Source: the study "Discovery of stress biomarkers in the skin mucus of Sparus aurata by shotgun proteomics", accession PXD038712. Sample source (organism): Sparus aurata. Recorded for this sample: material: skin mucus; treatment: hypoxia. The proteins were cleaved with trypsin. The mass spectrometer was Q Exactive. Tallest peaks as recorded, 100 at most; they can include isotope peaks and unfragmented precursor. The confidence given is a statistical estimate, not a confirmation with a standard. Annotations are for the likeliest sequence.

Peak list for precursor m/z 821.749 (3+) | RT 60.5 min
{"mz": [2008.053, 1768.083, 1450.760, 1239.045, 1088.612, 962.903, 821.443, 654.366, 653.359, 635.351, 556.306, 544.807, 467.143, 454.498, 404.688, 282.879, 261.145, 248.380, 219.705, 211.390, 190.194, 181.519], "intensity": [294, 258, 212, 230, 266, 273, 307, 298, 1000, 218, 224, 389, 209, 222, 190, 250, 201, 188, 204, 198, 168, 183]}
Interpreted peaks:
m/z 556.306: y5
m/z 653.359: y6
m/z 1088.612: y11
m/z 544.807: y11^2
m/z 635.351: y6-H2O
m/z 654.366: y6 13C
Putative IDs:
- SSPFTSQVNANQNPPAAVPPPQSK (weak, 60%)